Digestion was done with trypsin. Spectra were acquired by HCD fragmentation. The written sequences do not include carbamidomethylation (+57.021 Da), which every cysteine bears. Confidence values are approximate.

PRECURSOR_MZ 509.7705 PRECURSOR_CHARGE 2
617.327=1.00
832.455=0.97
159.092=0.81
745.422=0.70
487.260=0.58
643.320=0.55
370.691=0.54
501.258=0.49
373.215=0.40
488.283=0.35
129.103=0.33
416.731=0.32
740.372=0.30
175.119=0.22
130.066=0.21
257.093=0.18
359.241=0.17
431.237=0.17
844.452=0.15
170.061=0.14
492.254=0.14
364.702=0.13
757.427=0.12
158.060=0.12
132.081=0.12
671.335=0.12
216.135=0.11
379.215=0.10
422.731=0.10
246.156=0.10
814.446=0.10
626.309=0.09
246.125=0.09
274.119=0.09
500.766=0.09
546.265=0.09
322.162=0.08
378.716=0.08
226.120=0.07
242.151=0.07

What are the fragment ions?
617.327 is y5+, 832.455 is y7+, 159.092 is imm W, 745.422 is y6+, 501.258 is p-NH3++, 373.215 is y6++, 488.283 is y4+, 416.731 is y7++, 175.119 is y1+, 359.241 is y3+, 364.702 is y6-NH3++, 216.135 is internal SK, 246.156 is y2+, 814.446 is y7-H2O+, 246.125 is a2+, 274.119 is b2+, 500.766 is p-H2O++

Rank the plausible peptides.
WSKEELAR, 99%

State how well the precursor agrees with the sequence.
Against the calculated m/z of 509.7694, the error is +2.1 ppm.

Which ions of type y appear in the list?
y1, y2, y3, y4, y5, y6 and y7.